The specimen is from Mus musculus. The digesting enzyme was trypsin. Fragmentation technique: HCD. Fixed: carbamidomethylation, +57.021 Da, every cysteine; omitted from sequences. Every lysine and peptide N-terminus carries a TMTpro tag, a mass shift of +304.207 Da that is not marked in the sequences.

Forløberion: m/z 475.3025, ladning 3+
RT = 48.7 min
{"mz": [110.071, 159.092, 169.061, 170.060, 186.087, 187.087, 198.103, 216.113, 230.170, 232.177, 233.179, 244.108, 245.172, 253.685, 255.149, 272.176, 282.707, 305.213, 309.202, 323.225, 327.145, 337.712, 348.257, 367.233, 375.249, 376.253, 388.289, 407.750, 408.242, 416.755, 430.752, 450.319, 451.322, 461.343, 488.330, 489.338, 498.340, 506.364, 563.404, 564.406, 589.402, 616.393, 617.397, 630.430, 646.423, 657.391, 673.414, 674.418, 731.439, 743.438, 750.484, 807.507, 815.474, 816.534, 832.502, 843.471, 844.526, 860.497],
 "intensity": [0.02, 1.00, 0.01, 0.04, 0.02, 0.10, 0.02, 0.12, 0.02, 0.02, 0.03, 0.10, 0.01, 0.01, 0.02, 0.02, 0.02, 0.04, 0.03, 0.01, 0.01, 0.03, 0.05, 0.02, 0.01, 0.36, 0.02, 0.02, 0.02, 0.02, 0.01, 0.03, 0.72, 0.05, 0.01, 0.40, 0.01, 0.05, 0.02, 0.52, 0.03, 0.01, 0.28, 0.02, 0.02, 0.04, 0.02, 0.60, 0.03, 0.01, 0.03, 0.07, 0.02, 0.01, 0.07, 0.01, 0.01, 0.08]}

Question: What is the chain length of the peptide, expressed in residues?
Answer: 7 amino acid residues.

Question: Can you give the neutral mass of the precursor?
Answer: From (m/z − 1.00728) × 3 we get 1422.886 Da.

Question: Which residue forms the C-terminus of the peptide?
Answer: Lysine, written K.

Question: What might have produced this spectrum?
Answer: AIQGWLK (0.99)

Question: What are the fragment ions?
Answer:
W immonium 159.092
int QG 186.087
int GW-28 216.113
int GW 244.108
y2^2 282.707
intact tag 305.213
a1 348.257
y3-17^2 367.233
b1 376.253
y1 451.322
a2 461.343
b2 489.338
y2 564.406
a3 589.402
b3 617.397
a4 646.423
b4-17 657.391
b4 674.418
y3 750.484
y4 807.507
a5 832.502
b5-17 843.471
b5 860.497

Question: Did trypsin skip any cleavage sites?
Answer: None.

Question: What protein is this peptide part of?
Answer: Triokinase/FMN cyclase (Tkfc, Q8VC30), residues 414 to 420.

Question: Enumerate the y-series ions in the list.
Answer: y1, y2, y3 and y4.

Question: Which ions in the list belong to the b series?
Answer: b1, b2, b3, b4 and b5.